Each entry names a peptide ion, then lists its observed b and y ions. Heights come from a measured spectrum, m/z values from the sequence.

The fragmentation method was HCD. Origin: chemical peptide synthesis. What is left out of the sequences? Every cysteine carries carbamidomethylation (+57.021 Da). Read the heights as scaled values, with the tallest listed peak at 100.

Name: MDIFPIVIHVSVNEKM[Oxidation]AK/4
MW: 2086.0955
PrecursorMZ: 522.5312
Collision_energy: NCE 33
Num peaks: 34
147.1128 8 y1
218.1499 6 y2
246.1268 1 y6+++
247.0747 96 b2
360.1588 29 b3
365.1853 12 y3
368.6866 4 y6++
386.8694 7 y10+++
418.2207 1 y7++
424.5641 4 y11+++
457.5869 4 y12+++
461.7368 7 y8++
493.2803 13 y4
495.2816 4 y13+++
507.2272 3 b4
511.2710 15 y9++
527.6324 100 y14+++
576.6553 22 y15+++
579.8004 59 y10++
622.3229 7 y5
636.3425 37 y11++
685.8766 79 y12++
717.3640 3 b6
733.3972 3 b13++
736.3658 20 y6
742.4187 41 y13++
790.9451 77 y14++
835.4342 9 y7
864.4793 16 y15++
922.4662 50 y8
1021.5347 27 y9
1158.5936 18 y10
1271.6776 7 y11
1370.7461 2 y12

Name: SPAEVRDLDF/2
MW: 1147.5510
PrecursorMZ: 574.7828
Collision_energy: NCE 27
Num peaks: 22
166.0863 33 y1
185.0921 37 b2
256.1292 21 b3
281.1132 24 y2
378.1878 5 b7++
385.1718 18 b4
394.1973 2 y3
434.7298 7 b8++
482.7404 2 y8++
484.2402 5 b5
492.2433 50 b9++
509.2242 1 y4
531.2667 100 y9++
640.3413 3 b6
665.3253 20 y5
755.3682 7 b7
764.3937 38 y6
868.4523 21 b8
893.4363 42 y7
964.4734 76 y8
983.4792 31 b9
1061.5262 4 y9

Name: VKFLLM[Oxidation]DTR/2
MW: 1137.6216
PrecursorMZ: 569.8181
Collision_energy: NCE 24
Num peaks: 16
175.1190 1 y1
228.1707 32 b2
276.1666 56 y2
375.2391 10 b3
391.1936 1 y3
456.2364 4 y7++
488.3231 5 b4
520.2839 23 y8++
538.2290 10 y4
601.4072 5 b5
651.3130 20 y5
748.4426 1 b6
764.3971 23 y6
863.4695 43 b7
911.4655 100 y7
964.5172 1 b8

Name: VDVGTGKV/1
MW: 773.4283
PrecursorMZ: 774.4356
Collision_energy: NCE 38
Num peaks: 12
215.1026 100 b2
246.1812 76 y2
303.2027 72 y3
314.1711 14 b3
371.1925 18 b4
404.2504 35 y4
461.2718 63 y5
472.2402 6 b5
529.2617 4 b6
560.3402 43 y6
657.3566 9 b7
675.3672 23 y7

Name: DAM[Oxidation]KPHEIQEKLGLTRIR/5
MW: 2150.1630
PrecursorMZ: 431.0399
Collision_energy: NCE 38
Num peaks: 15
175.1190 100 y1
187.0713 9 b2
288.2030 29 y2
358.2323 50 y6++
414.7743 60 y7++
478.8218 16 y8++
531.6459 27 y13+++
543.3431 13 y9++
563.9968 9 y14+++
607.3724 20 y10++
663.9144 18 y11++
715.4573 7 y6
728.4357 21 y12++
796.9652 7 y13++
828.5414 4 y7

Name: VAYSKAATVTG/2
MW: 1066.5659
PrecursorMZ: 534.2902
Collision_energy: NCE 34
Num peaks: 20
171.1128 45 b2
177.0870 100 y2
276.1554 2 y3
334.1761 5 b3
377.2031 1 y4
396.7162 2 b8++
421.2082 4 b4
446.2504 1 b9++
448.2402 1 y5
496.7742 2 b10++
519.2773 1 y6
549.3031 5 b5
620.3402 7 b6
647.3723 5 y7
691.3774 8 b7
734.4043 8 y8
792.4250 22 b8
891.4935 10 b9
897.4677 13 y9
968.5048 5 y10

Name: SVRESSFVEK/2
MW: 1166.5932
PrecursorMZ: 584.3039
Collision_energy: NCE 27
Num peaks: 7
147.1128 47 y1
276.1554 48 y2
375.2238 11 y3
446.7298 7 b8++
793.3839 65 b7
892.4523 100 b8
1021.4949 99 b9

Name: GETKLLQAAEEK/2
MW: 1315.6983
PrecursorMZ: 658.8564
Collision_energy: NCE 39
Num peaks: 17
147.1128 100 y1
187.0713 89 b2
276.1554 67 y2
288.1190 23 b3
385.7240 6 b7++
405.1980 35 y3
416.2140 15 b4
476.2351 79 y4
515.3006 12 y9++
529.2980 44 b5
547.2722 78 y5
642.3821 15 b6
675.3308 41 y6
770.4407 10 b7
788.4149 81 y7
901.4989 77 y8
1029.5939 11 y9

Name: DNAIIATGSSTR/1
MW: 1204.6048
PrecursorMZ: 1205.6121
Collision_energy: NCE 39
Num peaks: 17
175.1190 17 y1
230.0771 52 b2
276.1666 5 y2
301.1143 100 b3
363.1987 3 y3
414.1983 33 b4
450.2307 3 y4
507.2521 5 y5
527.2824 5 b5
598.3195 2 b6
608.2998 3 y6
679.3369 4 y7
699.3672 1 b7
792.4210 2 y8
905.5051 1 y9
976.5422 2 y10
1090.5851 15 y11